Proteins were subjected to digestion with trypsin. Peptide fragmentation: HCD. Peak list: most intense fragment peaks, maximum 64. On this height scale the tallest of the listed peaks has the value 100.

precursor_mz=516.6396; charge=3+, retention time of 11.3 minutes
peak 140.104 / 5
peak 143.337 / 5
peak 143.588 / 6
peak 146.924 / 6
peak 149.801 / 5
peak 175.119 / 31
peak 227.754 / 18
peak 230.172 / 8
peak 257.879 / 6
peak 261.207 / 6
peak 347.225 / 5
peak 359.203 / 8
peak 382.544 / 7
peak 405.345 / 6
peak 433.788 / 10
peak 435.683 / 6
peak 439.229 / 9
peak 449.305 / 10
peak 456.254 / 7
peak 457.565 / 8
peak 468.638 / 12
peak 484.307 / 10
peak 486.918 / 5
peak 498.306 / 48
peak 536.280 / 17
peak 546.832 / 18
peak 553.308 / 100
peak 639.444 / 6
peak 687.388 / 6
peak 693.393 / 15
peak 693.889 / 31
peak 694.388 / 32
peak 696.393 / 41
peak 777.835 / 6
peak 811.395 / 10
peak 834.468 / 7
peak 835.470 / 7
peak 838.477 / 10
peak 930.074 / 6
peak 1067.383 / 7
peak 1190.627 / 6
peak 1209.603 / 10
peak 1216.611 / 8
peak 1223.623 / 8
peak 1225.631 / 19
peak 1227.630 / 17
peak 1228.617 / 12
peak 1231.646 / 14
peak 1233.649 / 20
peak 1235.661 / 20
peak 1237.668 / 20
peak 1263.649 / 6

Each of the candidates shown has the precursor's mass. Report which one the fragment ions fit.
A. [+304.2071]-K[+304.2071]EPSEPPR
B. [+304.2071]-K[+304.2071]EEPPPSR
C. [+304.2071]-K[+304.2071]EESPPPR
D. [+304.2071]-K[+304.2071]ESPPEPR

Candidate B: [+304.2071]-K[+304.2071]EEPPPSR.

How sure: secure
Fragment assignments: y1 at 175.119 | y3 at 359.203 | b2²⁺ at 433.788 | y4-NH3 at 439.229 | y4 at 456.254 | b3²⁺ at 498.306 | y5-NH3 at 536.280 | b4²⁺ at 546.832 | y5 at 553.308 | b7²⁺ at 687.388 | y7 at 811.395